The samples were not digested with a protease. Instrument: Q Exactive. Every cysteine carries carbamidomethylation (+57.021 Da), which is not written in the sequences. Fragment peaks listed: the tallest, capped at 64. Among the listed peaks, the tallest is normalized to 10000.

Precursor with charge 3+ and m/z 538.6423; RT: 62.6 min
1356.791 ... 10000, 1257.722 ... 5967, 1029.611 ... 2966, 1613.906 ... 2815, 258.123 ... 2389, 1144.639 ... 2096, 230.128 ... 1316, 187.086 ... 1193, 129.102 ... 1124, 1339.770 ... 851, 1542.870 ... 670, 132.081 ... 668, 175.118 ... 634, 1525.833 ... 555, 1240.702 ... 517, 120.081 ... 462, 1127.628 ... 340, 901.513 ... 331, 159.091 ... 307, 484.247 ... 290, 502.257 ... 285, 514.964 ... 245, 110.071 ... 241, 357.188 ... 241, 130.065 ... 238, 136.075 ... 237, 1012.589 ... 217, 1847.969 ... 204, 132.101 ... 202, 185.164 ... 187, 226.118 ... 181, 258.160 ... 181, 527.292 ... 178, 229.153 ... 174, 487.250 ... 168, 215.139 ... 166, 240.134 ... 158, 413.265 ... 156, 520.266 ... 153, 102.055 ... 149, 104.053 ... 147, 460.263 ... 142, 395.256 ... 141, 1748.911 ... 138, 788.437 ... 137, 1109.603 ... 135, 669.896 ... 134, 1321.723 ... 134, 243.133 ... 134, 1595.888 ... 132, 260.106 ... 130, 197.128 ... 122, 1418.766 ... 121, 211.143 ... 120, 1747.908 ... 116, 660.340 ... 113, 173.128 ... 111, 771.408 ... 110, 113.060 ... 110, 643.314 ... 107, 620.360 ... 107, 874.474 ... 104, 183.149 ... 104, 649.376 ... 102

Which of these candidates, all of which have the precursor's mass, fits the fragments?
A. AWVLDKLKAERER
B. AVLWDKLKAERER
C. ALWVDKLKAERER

Option A.

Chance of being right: 99%
Explained peaks: 1356.791 -> y11; 1257.722 -> y10; 1029.611 -> y8; 1613.906 -> precursor; 258.123 -> b2; 1144.639 -> y9; 230.128 -> a2; 1339.770 -> y11-17; 1542.870 -> y12; 175.118 -> y1; 1525.833 -> y12-17; 1240.702 -> y10-17; 901.513 -> y7; 159.091 -> Imm-W; 514.964 -> y12^3; 357.188 -> b3; 1012.589 -> y8-17; 102.055 -> Imm-E; 460.263 -> y3; 788.437 -> y6; 669.896 -> y11-18^2; 660.340 -> y5; 771.408 -> y6-17; 643.314 -> y5-17; 620.360 -> y10-18^2